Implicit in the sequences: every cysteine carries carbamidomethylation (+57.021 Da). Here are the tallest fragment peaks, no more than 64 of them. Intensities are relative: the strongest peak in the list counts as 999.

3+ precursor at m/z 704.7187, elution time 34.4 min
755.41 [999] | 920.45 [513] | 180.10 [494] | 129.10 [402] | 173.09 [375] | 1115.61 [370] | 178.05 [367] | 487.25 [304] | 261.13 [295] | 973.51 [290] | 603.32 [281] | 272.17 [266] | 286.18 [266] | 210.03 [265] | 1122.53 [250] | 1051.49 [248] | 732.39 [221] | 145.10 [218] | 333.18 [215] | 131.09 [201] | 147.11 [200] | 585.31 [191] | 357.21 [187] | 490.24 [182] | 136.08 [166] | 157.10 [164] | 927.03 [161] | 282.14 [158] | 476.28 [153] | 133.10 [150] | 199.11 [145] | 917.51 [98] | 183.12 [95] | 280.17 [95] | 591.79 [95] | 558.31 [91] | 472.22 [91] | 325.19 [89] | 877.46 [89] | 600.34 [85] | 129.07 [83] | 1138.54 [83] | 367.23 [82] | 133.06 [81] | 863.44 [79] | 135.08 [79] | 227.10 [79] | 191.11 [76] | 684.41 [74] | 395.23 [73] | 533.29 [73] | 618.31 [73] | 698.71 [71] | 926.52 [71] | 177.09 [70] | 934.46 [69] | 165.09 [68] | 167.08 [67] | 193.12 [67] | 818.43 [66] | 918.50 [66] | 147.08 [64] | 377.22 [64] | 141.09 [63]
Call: LM(+15.99)QTLPPSIPTVQVDSNKK (prob. 0.90)
PTMs: oxidation on M2
Molecular formula: C92H158N24O30S
Intensity explained: 34%
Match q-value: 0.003
Protein: Large ribosomal subunit protein eL38 (rpl38, Q55GJ7)
Protein positions: 57-75
Residues whose order the peaks leave open: L1-M2, Q3-T4, P6-I9, P10-T11, Q13-D15, S16-K18
Ion assignments: y1 (147.11), y4 (476.28), y7 (818.43), y8 (917.51), y10 (1115.61), y10^2+ (558.31), y14^2+ (755.41), y17^2+ (926.52), b2 (261.13), b4 (490.24), b5 (603.32), y1-H2O (129.10), b3-CH4SO (325.19), b4-H2O (472.22), b5-H2O (585.31), precursor-H2O^3+ (698.71), int(PPS) (282.14), int(LPPS) (395.23)

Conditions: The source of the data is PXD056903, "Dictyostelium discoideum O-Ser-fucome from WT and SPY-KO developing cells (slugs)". Material from Dictyostelium discoideum was analysed. The proteins had been digested by trypsin. The peptide ions were fragmented by HCD; the mass spectrometer was Q Exactive Plus.